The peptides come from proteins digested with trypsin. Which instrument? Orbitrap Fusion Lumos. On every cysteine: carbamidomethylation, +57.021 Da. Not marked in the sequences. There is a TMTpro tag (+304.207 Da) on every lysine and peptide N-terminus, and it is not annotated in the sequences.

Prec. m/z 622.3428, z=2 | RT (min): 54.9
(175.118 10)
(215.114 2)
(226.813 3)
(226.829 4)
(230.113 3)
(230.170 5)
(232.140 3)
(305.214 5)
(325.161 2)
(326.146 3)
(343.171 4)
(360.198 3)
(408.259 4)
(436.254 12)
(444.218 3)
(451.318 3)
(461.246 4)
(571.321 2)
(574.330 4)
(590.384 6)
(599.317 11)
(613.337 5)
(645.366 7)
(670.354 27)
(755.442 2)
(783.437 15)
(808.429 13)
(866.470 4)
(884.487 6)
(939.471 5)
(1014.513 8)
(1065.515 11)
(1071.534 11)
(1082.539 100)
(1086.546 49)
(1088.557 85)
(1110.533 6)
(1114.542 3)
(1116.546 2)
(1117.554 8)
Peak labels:
670.354,b3
783.437,b4
808.429,y7
436.254,b1
599.317,b2
175.118,y1
645.366,y6
884.487,b5
613.337,p-H2O^2
305.214,tag ion
408.259,a1
461.246,y4
343.171,y3-NH3
866.470,b5-H2O
574.330,y5
360.198,y3
444.218,y4-NH3
232.140,y2
571.321,a2
755.442,a4
215.114,y2-NH3
What it could be:
#1 MYALTQGR - 99%
Elemental formula: C48[13C]7H91N13[15N]2O15S
Matched intensity: 32%
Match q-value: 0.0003